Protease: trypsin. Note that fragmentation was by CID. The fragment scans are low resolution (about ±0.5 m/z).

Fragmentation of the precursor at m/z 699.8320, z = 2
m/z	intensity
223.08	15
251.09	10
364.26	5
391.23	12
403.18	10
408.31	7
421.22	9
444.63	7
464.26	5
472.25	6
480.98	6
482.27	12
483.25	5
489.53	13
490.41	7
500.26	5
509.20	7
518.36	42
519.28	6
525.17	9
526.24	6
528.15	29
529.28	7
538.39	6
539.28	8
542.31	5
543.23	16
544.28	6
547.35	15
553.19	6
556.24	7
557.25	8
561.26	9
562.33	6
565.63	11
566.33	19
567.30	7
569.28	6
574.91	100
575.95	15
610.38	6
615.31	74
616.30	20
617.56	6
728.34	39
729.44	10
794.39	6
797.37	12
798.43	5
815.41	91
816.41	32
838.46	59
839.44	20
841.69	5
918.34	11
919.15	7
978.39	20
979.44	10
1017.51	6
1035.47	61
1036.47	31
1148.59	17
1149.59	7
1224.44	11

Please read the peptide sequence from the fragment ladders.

Taking the precursor at m/z 699.8320 with its charge of 2+, we get a neutral mass of 1397.649 Da.

The y series goes from the C-terminus, and its starting value is water plus a proton (19.018):
y? 391.23: +372.21 = maybe W + W
y? 528.15: +136.92 = H
y? 615.31: +87.16 = S
y? 728.34: +113.03 = L/I
y? 815.41: +87.07 = S
y? 978.39: +162.98 = Y
y? 1035.47: +57.08 = G
y? 1148.59: +113.12 = L/I
Subtracting the last y ion from MH+: 250.07 = tentatively H + L/I, or S + Y, order unknown

Starting from a proton (1.007), the b series reads from the N-terminus:
b2 251.09: +250.08 = tentatively H + L/I, or S + Y, order unknown
b3 364.26: +113.17 = L/I
b4 421.22: +56.96 = G
b? 1224.44: +803.22 = a stretch that the mass alone does not identify
Delta (MH+ - H2O - last b): 156.21 = R

Between the cleavages of b 1224.44 and y 391.23, by the precursor mass: 216.01 = tentatively D + T, or E + S, order unknown

Partial sequence: <250.08>LGYSLSH<216.01>R. Any L could be I.

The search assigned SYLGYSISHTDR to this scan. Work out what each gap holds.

250.08: SY, 250.095 by calculation
216.01: TD, 216.075 by calculation
The whole peptide comes to 1397.658 Da, against 1397.649 measured.

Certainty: high
Fragment ions: 574.91 (y_10++); 815.41 (y_7); 615.31 (y_5); 1035.47 (y_9); 518.36 (y_9++); 728.34 (y_6); 816.41 (y_7 isotope); 1036.47 (y_9 isotope); 528.15 (y_4); 978.39 (y_8); 616.30 (y_5 isotope); 566.33 (b_5-H2O); 1148.59 (y_10); 223.08 (a_2); 391.23 (y_3); 797.37 (y_7-H2O); 1224.44 (b_11); 403.18 (b_4-H2O); 979.44 (y_8 isotope); 729.44 (y_6 isotope); 251.09 (b_2); 421.22 (b_4); 529.28 (y_4 isotope); 556.24 (a_5); 1149.59 (y_10 isotope); 567.30 (b_5-H2O isotope); 408.31 (y_7++); 509.20 (y_9-H2O++); 1017.51 (y_9-H2O); 364.26 (b_3)